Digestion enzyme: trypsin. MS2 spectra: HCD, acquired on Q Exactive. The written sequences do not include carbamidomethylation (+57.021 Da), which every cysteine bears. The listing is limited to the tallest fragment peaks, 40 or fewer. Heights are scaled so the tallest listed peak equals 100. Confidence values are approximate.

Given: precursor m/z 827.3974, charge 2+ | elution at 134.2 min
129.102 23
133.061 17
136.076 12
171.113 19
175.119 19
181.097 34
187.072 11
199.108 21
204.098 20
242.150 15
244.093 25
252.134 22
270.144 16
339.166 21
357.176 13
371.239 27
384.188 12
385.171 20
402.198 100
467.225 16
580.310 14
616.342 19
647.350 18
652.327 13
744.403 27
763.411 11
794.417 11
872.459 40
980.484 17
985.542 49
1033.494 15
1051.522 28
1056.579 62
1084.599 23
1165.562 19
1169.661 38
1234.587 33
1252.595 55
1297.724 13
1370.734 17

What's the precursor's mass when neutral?
With 1.00728 as the proton mass, (m/z − 1.00728) × 2 = 1652.780 Da.

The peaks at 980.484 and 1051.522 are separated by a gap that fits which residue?
Measured gap 71.038 versus residue mass 71.037: a match to alanine (A).

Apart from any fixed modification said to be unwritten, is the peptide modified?
No, none.

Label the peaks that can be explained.
y1 at 133.06, y2 at 204.10, y4 at 402.20, b6 at 647.35, b7 at 794.42, b9 at 980.48, b10 at 1051.52, b12 at 1165.56, b13 at 1252.60, y2-NH3 at 187.07, y4-H2O at 384.19, y4-NH3 at 385.17, b13-H2O at 1234.59, a3 at 270.14, internal-SPTA at 357.18

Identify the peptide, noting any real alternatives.
EAPVHLFDAAGGSPTAN
Probability correct: 99%